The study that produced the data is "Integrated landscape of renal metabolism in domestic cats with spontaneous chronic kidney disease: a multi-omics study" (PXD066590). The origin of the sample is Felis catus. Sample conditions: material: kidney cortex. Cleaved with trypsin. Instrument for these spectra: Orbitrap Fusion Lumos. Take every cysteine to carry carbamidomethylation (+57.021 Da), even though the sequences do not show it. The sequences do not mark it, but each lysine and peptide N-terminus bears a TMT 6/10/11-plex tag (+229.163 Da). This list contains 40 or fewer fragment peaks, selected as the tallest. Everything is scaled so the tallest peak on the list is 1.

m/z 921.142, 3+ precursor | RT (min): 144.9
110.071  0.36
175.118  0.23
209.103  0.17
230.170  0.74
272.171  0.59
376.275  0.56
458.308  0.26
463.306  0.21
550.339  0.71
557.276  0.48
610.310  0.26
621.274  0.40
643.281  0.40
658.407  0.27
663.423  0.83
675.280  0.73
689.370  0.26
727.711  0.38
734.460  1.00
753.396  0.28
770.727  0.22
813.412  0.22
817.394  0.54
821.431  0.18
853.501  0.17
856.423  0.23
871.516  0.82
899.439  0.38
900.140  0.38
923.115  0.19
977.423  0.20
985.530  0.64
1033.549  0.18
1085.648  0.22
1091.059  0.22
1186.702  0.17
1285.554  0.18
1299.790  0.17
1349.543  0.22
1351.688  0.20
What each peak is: y1 (376.275) | y2 (463.306) | y3 (550.339) | y4 (663.423) | y5 (734.460) | y6 (871.516) | y8 (1085.648) | y9 (1186.702) | y10 (1299.790) | b3 (621.274) | b5 (817.394) | b6 (977.423) | b9 (1349.543) | y6-H2O (853.501) | b3-CH4SO (557.276) | b5-CH4SO (753.396) | b9-CH4SO (1285.554) | int. HA (209.103) | imm. H (110.071) | whole tag (230.170)
Interpretation: M(ox)EDPVCENEILTTLHAISSK
How sure: 0.99
Other contenders: none in contention
Elemental formula: C112[13C]8H199N27[15N]2O40S2
Matched intensity: 57%
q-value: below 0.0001
Neutral mass: 2760.404 Da